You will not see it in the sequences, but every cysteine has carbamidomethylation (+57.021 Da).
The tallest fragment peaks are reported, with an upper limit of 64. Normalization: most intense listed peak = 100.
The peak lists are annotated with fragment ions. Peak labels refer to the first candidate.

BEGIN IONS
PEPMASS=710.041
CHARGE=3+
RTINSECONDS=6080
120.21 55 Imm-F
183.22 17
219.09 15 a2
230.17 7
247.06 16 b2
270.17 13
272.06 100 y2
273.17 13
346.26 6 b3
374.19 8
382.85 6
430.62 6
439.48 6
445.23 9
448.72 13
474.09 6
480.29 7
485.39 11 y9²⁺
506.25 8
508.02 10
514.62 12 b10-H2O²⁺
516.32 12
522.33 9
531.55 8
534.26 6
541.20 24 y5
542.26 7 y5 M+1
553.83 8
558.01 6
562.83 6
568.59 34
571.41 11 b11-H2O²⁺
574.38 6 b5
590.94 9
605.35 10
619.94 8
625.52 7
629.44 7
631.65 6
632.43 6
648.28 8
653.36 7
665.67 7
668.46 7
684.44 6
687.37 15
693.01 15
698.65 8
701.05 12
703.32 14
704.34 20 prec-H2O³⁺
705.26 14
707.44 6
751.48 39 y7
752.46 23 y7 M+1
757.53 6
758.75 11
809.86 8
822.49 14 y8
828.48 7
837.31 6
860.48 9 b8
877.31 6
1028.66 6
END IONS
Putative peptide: FVVLDGNDVSLFAPLPGDPR
Chance of being right: 99%
Modifications: none | Chemical formula: C98H150N24O29 | Backbone bonds with an ion: 9 of 19 | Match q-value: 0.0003 | Source protein: Calcineurin-like phosphoesterase domain-containing protein (TK0001_3343, A0A2N9ARG4) | Position in protein: 138-157 | Observed mass: 2127.101 Da | Stretches of unproven order: F1-V2, L4-D5, G6-D8, V9-L11, P14-L15, P16-D18, P19-R20

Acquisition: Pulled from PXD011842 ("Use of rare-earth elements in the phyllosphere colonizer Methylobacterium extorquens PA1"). The sample is from Methylorubrum extorquens PA1. Proteins were digested with trypsin. Instrument = Orbitrap Fusion; fragmentation = HCD. Fragment m/z values are accurate only to about 0.5.